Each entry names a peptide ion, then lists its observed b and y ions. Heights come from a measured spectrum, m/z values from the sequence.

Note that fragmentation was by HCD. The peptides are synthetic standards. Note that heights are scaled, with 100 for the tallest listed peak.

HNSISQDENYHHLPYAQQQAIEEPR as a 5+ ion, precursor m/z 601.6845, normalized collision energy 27
175.12 8 y(1)
252.11 9 b(2)
272.17 41 y(2)
322.17 7 y(5)²⁺
339.14 5 b(3)
401.21 20 y(3)
452.23 13 b(4)
530.26 99 y(4)
539.26 9 b(5)
612.61 17 b(15)³⁺
636.29 39 b(16)³⁺
643.34 100 y(5)
678.97 72 b(17)³⁺
714.38 60 y(6)
721.66 44 b(18)³⁺
731.81 6 b(12)²⁺
764.35 41 b(19)³⁺
842.44 16 y(7)
918.41 9 b(15)²⁺
918.44 9 y(23)³⁺
953.93 15 b(16)²⁺
1017.96 21 b(17)²⁺

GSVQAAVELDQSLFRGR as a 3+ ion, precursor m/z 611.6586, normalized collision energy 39
145.06 5 b(2)
175.12 28 y(1)
232.14 14 y(2)
244.13 5 b(3)
268.16 1 y(4)²⁺
324.70 2 y(5)²⁺
368.22 3 y(6)²⁺
372.19 3 b(4)
388.24 1 y(3)
432.25 100 y(7)²⁺
443.22 2 b(5)
489.76 9 y(8)²⁺
535.31 3 y(4)
546.30 31 y(9)²⁺
610.82 32 y(10)²⁺
648.39 3 y(5)
660.36 37 y(11)²⁺
695.88 62 y(12)²⁺
731.39 81 y(13)²⁺
735.43 5 y(6)
795.42 26 y(14)²⁺
844.96 4 y(15)²⁺
863.48 12 y(7)
978.51 5 y(8)
1091.60 5 y(9)
1220.64 3 y(10)

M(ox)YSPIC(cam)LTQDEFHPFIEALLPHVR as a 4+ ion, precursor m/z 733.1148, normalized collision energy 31
175.12 8 y(1)
206.13 3 y(3)²⁺
254.65 22 y(4)²⁺
274.19 3 y(2)
311.11 54 b(2)
398.14 30 b(3)
403.26 1 y(7)²⁺
411.25 6 y(3)
495.19 2 b(4)
508.30 100 y(4)
608.27 9 b(5)
621.38 17 y(5)
646.38 7 y(11)²⁺
714.91 4 y(12)²⁺
768.31 5 b(6)
774.73 1 y(19)³⁺
788.44 2 y(13)²⁺
805.50 10 y(7)
844.77 8 y(21)³⁺
852.96 3 y(14)²⁺
873.78 3 y(22)³⁺
881.39 3 b(7)
910.48 8 y(15)²⁺
934.55 9 y(8)
941.91 1 b(15)²⁺
974.51 7 y(16)²⁺
982.44 1 b(8)
1025.03 16 y(17)²⁺
1047.63 4 y(9)
1062.97 1 b(17)²⁺
1081.57 8 y(18)²⁺
1098.49 2 b(18)²⁺
1161.59 12 y(19)²⁺
1194.70 3 y(10)
1218.13 2 y(20)²⁺
1291.75 23 y(11)
1328.63 1 b(22)²⁺

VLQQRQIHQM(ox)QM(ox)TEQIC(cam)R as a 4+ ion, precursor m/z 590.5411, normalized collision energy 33
175.12 17 y(1)
213.16 12 b(2)
224.62 2 y(3)²⁺
313.19 1 b(5)²⁺
335.15 26 y(2)
377.22 1 b(6)²⁺
426.90 5 b(10)³⁺
448.23 44 y(3)
469.58 5 b(11)³⁺
502.29 2 b(8)²⁺
518.59 2 b(12)³⁺
566.32 14 b(9)²⁺
576.29 100 y(4)
639.84 29 b(10)²⁺
703.87 51 b(11)²⁺
705.33 31 y(5)
716.33 2 y(16)³⁺
753.44 3 b(6)
777.39 15 b(12)²⁺
806.38 26 y(6)
827.91 5 b(13)²⁺
866.52 9 b(7)
892.43 5 b(14)²⁺
1003.58 9 b(8)
1131.64 2 b(9)